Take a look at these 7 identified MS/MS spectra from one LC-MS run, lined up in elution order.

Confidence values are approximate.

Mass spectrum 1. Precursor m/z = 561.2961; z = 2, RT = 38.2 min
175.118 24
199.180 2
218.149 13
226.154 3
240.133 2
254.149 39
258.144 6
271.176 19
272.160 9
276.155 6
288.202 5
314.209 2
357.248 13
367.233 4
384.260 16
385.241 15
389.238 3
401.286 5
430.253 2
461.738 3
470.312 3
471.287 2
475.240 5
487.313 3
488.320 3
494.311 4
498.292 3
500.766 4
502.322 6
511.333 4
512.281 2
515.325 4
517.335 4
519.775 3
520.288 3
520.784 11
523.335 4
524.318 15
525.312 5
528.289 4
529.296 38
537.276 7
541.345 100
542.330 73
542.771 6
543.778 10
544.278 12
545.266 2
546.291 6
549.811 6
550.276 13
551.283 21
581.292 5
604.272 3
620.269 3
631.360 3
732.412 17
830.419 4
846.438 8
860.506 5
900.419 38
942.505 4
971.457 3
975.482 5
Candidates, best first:
#1 M(ox)NKTELIEK: probable, 90%
Peak labels:
258.144: y2-H2O
276.155: y2
389.238: y3
502.322: y4
529.296: prec-CH4SO++
620.269: b5
631.360: y5
732.412: y6
846.438: b7
860.506: y7
975.482: b8

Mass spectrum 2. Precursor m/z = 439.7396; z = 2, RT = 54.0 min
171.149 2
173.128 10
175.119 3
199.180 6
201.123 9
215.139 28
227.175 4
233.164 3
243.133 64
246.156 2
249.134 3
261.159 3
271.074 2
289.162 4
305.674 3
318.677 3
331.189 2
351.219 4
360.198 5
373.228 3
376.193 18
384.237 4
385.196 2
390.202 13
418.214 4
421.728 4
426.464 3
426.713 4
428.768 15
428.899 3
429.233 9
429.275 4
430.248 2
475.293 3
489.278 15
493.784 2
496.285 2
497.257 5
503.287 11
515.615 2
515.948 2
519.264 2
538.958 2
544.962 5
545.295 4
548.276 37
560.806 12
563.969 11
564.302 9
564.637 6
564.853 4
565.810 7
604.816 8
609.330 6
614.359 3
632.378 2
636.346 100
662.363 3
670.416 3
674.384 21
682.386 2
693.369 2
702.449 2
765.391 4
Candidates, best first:
#1 IEFISNR: confident, 99%
Peak labels:
173.128: int. IS-CO
175.119: y1
201.123: int. IS
215.139: a2
233.164: int. FI-CO
243.133: b2
261.159: int. FI
289.162: y2
318.677: y5++
376.193: y3
390.202: b3
475.293: a4
489.278: y4
503.287: b4
636.346: y5
765.391: y6

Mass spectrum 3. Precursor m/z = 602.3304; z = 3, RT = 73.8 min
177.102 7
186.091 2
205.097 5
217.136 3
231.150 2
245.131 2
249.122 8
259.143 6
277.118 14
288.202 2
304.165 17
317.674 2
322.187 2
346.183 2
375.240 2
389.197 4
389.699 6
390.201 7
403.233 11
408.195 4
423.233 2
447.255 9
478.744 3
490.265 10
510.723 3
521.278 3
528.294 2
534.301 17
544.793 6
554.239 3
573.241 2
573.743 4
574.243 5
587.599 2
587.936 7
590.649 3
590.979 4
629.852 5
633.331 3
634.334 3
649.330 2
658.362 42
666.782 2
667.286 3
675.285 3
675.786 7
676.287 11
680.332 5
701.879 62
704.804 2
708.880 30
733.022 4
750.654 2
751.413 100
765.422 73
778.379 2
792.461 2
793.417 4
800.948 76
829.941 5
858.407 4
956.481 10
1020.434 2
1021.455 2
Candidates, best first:
#1 GFVVSGGTAALDNVIEKK: probable, 90%
Peak labels:
177.102: a2
205.097: b2
304.165: b3
375.240: a4
403.233: b4
490.265: b5
534.301: y16+++
629.852: y12++
658.362: y13++
701.879: y14++
751.413: y15++
800.948: y16++
829.941: b17++

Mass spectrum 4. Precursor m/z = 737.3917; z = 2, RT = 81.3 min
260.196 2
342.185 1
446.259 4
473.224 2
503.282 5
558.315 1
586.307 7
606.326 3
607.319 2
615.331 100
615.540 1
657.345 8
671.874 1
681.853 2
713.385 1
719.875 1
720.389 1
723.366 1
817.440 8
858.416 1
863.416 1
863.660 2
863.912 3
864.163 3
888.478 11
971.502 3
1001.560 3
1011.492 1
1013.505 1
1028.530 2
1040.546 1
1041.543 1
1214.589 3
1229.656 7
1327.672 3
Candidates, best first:
#1 MLPMIASNLGGELK: confident, 99%
Peak labels:
260.196: y2
342.185: b3
446.259: y4
473.224: b4
503.282: y5
558.315: a5
586.307: b5
606.326: y12-H2O++
615.331: y12++
657.345: b6
671.874: y13++
713.385: y7-NH3
817.440: y8
858.416: b8
888.478: y9
971.502: b9
1001.560: y10
1011.492: b10-NH3
1028.530: b10
1214.589: b12
1229.656: y12
1327.672: b13

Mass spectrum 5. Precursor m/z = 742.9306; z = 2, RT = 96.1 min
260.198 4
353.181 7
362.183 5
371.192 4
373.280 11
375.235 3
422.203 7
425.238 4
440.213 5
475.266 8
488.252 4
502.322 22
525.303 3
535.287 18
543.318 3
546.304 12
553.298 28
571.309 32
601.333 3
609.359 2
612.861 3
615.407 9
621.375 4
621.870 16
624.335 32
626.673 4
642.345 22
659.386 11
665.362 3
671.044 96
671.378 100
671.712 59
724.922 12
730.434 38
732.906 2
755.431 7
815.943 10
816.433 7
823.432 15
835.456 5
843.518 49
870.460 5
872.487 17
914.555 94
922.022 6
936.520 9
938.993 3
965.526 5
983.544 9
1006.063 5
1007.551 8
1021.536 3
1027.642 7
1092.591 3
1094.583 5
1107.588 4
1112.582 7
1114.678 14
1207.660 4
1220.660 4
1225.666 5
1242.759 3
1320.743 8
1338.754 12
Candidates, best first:
#1 ELQSLALDIELLK: confident, 99%
Peak labels:
260.198: y2
353.181: b3-H2O
371.192: b3
373.280: y3
440.213: b4-H2O
502.322: y4
543.318: a5
553.298: b5-H2O
571.309: b5
612.861: y11-H2O++
615.407: y5
621.870: y11++
624.335: b6-H2O
642.345: b6
730.434: y6
755.431: b7
843.518: y7
870.460: b8
914.555: y8
965.526: b9-H2O
983.544: b9
1027.642: y9
1094.583: b10-H2O
1112.582: b10
1114.678: y10
1207.660: b11-H2O
1225.666: b11
1320.743: b12-H2O
1338.754: b12

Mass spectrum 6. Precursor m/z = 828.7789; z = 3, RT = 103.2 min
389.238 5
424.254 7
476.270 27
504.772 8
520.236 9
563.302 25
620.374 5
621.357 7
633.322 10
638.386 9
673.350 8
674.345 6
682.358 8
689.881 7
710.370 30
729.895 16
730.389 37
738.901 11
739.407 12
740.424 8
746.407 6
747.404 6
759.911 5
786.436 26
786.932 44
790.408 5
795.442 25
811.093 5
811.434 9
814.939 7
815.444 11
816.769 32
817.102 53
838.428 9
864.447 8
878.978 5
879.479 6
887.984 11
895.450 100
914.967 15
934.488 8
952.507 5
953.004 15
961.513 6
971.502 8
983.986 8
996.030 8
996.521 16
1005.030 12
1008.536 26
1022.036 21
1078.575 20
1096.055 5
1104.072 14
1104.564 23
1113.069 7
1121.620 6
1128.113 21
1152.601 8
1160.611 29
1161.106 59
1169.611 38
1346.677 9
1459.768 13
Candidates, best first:
#1 QTVITLTSFDKELLGQFSSEIK: confident, 99%
Peak labels:
389.238: y3
424.254: b4-H2O
476.270: y4
504.772: y9++
520.236: int. FDKE
563.302: y5
638.386: b6-H2O
673.350: b12-H2O++
682.358: b12++
689.881: y12++
710.370: y6
729.895: b13-H2O++
730.389: b13-NH3++
738.901: b13++
739.407: b13++ M+1
740.424: b7-NH3
786.436: b14-H2O++
786.932: b14-NH3++
795.442: b14++
814.939: b15-H2O++
815.444: b15-NH3++
838.428: y7
864.447: y15++
878.978: b16-H2O++
879.479: b16-H2O++ M+1
887.984: b16++
895.450: y8
914.967: y16++
952.507: b17-H2O++
953.004: b17-NH3++
961.513: b17++
971.502: y17++
996.030: b18-H2O++
996.521: b18-NH3++
1005.030: b18++
1008.536: y9
1022.036: y18++
1078.575: y19++
1104.072: b20-H2O++
1104.564: b20-NH3++
1113.069: b20++
1121.620: y10
1128.113: y20++
1160.611: b21-H2O++
1161.106: b21-NH3++
1169.611: b21++
1346.677: b12-NH3
1459.768: b13-NH3

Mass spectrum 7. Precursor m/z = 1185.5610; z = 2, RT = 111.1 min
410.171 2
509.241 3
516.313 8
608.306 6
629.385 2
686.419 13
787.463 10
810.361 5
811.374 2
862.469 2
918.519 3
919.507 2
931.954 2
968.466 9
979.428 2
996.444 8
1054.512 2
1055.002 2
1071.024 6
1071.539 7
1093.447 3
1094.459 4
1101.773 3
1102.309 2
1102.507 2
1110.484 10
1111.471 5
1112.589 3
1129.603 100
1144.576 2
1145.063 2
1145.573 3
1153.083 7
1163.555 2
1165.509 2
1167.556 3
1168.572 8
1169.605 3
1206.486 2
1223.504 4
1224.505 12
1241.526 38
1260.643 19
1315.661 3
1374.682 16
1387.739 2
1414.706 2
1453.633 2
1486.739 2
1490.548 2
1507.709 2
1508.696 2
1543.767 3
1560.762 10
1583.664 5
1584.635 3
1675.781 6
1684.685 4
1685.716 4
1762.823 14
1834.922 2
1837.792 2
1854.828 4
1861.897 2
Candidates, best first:
#1 FDFVVSDWNMPNMTGIDLLR: confident, 99%
Peak labels:
410.171: b3
509.241: b4
516.313: y4
608.306: b5
686.419: y6
787.463: y7
810.361: b7
996.444: b8
1054.512: y18++
1093.447: b9-NH3
1094.459: b9-NH3 M+1
1110.484: b9
1112.589: y10-NH3
1129.603: y10
1223.504: b10-H2O
1224.505: b10-NH3
1241.526: b10
1260.643: y11
1374.682: y12
1560.762: y13
1583.664: b13
1675.781: y14
1762.823: y15
1837.792: b16-NH3
1854.828: b16
1861.897: y16

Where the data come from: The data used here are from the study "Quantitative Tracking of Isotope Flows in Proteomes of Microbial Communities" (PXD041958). The study develops a proteomic stable isotope probing method that identifies and quantifies 15N incorporation into thousands of proteins from microbial community samples. It was validated with acid mine drainage biofilm standards of known 15N enrichment and then used to follow 15N flow from established into regrowing biofilms over time. These runs are repeat injections of one dynamic SIP sample at the first time point. Digestion was done with trypsin. For these measurements the instrument was LTQ Orbitrap Velos and fragmentation was done by CID.